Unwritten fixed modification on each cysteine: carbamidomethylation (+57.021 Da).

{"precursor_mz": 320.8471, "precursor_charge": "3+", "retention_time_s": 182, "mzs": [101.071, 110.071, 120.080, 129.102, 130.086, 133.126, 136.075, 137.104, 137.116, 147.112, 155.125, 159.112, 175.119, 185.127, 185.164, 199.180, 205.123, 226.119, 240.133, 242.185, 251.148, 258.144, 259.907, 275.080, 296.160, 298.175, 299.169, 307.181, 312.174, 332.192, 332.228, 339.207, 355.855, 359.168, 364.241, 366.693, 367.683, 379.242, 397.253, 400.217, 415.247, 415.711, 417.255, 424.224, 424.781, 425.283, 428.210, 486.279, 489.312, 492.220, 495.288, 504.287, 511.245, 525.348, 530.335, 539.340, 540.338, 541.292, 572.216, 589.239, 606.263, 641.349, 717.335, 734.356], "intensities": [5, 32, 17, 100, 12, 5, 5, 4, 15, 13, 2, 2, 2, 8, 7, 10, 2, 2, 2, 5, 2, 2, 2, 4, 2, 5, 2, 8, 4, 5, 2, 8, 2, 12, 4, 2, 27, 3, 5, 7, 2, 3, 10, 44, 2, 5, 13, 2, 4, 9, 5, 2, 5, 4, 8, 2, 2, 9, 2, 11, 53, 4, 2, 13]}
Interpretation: ILKNCGQK - 99%
Modified residues: only the fixed ones; Theoretical neutral mass: 959.5222 Da; Share of listed intensity explained: 56%; Protein match: Coatomer subunit alpha (COPA, P53621); Location: 748-755; Precursor neutral mass: 959.519 Da; Residues whose order the peaks leave open: G6-Q7
Fragment assignments:
* 101.071 = imm. Q
* 129.102 = y1-H2O
* 130.086 = y1-NH3
* 147.112 = y1
* 199.180 = a2
* 258.144 = y2-NH3
* 332.192 = y3
* 359.168 = y6-NH3++
* 367.683 = y6++
* 415.711 = y7-NH3++
* 424.224 = y7++
* 492.220 = y4
* 589.239 = y5-NH3
* 606.263 = y5
* 717.335 = y6-NH3
* 734.356 = y6

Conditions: The sample under study is from Homo sapiens. Sample conditions: extract: whole proteome; method: triplex SILAC (light/medium/heavy), basic reversed-phase fractionation, Q Exactive; silac mix: light lenalidomide 1 uM, medium lenalidomide 10 uM, heavy DMSO; fraction: 21. The enzyme used for digestion was trypsin. Fragmentation type: HCD.